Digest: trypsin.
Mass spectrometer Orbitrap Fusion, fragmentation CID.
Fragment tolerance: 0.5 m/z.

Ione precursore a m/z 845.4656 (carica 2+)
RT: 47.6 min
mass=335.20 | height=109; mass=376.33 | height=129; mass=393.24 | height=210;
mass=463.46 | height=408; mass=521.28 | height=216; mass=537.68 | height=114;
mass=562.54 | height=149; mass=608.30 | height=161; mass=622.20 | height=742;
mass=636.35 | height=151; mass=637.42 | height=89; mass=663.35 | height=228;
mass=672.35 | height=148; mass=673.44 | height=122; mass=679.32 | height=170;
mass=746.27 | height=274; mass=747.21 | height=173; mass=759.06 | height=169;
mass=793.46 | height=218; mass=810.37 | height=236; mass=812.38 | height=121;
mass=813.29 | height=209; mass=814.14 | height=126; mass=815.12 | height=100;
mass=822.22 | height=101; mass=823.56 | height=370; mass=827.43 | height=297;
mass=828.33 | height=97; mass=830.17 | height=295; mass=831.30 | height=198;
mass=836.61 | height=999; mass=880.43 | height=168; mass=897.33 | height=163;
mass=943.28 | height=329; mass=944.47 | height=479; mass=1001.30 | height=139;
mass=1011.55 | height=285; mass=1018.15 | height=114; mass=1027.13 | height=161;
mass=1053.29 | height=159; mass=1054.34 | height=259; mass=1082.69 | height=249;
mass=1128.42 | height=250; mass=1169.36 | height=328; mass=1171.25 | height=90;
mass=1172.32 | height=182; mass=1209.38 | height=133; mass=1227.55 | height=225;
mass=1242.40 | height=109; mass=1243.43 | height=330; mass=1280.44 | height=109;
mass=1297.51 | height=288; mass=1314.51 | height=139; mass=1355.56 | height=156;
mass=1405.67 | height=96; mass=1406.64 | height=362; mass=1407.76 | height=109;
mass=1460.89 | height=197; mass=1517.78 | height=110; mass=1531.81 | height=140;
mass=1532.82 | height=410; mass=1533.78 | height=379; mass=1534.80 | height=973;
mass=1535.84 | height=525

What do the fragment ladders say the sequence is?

The precursor at m/z 845.4656, charge 2+, has a neutral mass of 1688.917 Da.

y series, C-terminal end first, starting from the mass of water plus a proton (19.018):
y1 376.33: +357.31 = K(+229.16)
y2 463.46: +87.13 = S
y3 562.54: +99.08 = V
y4 663.35: +100.81 = T
y5 810.37: +147.02 = F
y6 897.33: +86.96 = S
y7 1011.55: +114.22 = N
y8 1082.69: +71.14 = A
y9 1169.36: +86.67 = S
End of the y ladder to MH+: 520.56 = a gap that could be C(+57.02) + M, or Q + Y, after taking off the terminal +229.16

Stepping through the b ions from the N-terminus, beginning from a proton (1.007):
b1 393.24: +392.23 = Y with the terminal +229.16
b2 521.28: +128.04 = Q
b3 608.30: +87.02 = S
b4 679.32: +71.02 = A
b6 880.43: +201.11 = a gap that could be N + S
b8 1128.42: +247.99 = a gap that could be F + T, or M(+15.99) + T
b9 1227.55: +99.13 = V
b10 1314.51: +86.96 = S
Mass difference, last b ion to MH+ minus H2O: 357.40 = K(+229.16)

Calculated mass 1688.914 Da; matched peptide [TMT6plex]-YQSANSFTVSK[TMT6plex].

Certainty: near certain, 99%
Peak labels:
376.33,y(1)
393.24,b(1)
463.46,y(2)
521.28,b(2)
562.54,y(3)
608.30,b(3)
663.35,y(4)
679.32,b(4)
793.46,b(5) or y(5)-NH3
810.37,y(5)
836.61,prec-H2O^2+
880.43,b(6)
897.33,y(6)
1011.55,y(7)
1082.69,y(8)
1128.42,b(8)
1169.36,y(9)
1227.55,b(9)
1297.51,y(10) or b(10)-NH3
1314.51,b(10)